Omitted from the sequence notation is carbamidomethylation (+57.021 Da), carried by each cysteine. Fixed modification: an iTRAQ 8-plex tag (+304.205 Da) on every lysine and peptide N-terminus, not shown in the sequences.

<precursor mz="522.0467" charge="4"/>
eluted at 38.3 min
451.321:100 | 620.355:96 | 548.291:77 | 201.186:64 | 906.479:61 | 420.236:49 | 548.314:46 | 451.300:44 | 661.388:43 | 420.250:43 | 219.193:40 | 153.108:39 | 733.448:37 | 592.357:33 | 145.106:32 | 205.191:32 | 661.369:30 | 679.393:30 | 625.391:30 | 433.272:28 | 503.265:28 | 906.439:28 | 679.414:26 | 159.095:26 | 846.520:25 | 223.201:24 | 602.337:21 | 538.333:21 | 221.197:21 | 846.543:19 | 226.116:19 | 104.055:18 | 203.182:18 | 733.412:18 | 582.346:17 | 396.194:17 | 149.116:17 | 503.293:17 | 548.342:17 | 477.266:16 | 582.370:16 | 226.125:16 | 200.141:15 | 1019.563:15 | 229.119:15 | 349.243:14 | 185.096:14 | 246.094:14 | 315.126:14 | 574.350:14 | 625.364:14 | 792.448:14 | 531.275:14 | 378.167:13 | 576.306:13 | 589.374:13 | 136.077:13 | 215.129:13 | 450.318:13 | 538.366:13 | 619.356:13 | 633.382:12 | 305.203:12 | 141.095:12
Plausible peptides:
- DTVLLPQTSFPMK | 99%
PTMs: only the fixed ones
Elemental formula: C81[13C]14H157N21[15N]2O26S
Theoretical neutral mass: 2084.1801 Da
Share of listed intensity explained: 26%
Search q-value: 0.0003
From protein: isoleucine--tRNA ligase (IARS2, A0ABI7W322)
Peak labels: 451.321 = y1; 620.355 = b3; 420.236 = b1; 733.448 = b4; 592.357 = a3; 679.414 = y3; 846.520 = b5; 602.337 = b3-H2O; 104.055 = immonium M; 733.412 = y10²⁺; 582.370 = y2

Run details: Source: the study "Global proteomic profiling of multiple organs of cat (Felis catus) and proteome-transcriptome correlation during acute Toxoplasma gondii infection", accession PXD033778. The biological source of the sample is Felis catus. Recorded for this sample: time: 7 days post-infection. Protease: trypsin. Tandem mass spectra were obtained on TripleTOF 5600.